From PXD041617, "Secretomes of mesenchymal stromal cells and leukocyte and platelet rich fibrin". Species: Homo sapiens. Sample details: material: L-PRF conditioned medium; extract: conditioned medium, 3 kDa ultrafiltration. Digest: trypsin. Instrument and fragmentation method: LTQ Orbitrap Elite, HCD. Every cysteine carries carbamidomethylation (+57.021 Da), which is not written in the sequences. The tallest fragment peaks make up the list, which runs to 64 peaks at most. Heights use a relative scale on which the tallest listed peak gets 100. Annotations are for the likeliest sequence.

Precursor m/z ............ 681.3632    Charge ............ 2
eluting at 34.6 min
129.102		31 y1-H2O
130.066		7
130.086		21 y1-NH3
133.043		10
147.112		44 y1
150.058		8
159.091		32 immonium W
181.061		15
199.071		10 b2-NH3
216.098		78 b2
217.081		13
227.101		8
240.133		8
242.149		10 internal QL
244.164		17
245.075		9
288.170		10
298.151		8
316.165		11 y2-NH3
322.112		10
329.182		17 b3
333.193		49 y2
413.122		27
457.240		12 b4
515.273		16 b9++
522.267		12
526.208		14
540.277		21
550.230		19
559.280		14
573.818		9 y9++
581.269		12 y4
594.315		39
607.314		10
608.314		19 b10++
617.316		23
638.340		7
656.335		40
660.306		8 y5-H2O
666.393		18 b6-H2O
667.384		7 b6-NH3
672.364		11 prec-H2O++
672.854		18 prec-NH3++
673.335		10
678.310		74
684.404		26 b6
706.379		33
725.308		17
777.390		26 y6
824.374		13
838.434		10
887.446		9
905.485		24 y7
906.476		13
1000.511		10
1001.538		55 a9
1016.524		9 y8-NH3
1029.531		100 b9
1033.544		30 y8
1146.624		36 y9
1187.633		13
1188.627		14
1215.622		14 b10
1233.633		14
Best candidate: SQLQKVPPEWK, carrying a sodium ion in place of a proton (+21.982 Da) at an undetermined site [fairly confident, 90%]
From protein: Fibrinogen alpha chain (FGA, P02671) | Location: 239-249 | Precursor neutral mass: 1360.712 Da